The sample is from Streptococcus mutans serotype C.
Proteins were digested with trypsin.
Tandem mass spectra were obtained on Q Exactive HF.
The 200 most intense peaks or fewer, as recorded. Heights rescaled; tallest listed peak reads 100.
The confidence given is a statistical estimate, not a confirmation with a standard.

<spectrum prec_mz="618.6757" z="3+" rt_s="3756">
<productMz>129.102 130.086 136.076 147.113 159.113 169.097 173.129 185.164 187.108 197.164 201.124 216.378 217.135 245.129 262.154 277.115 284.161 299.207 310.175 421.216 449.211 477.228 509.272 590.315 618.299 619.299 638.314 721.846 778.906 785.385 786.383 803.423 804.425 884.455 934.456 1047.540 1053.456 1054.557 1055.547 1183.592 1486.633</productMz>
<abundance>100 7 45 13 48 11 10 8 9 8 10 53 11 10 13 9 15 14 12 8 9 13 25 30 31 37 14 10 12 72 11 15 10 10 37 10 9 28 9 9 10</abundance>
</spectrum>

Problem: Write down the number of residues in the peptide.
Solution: It contains 16 residues.

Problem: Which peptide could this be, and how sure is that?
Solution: KGLPFKEGLVFEAQYK
Estimated probability: 99%

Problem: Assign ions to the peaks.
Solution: y1-H2O+ (129.102) | y6+ (785.385) | Imm-Y (136.076) | y9+ (1054.557) | y4+ (509.272) | y5+ (638.314) | b3+ (299.207) | y1+ (147.113) | y2+ (310.175) | y6+ isotope (786.383) | b2-NH3+ (169.097) | y7+ (884.455) | y10+ (1183.592) | y1-NH3+ (130.086)

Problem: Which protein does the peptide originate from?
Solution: Catabolite control protein A (ccpA, O07329), residues 210 to 225.

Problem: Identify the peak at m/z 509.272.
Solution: The ion at m/z 509.272 is y4+, corresponding to the last 4 residues (AQYK), charge 1+.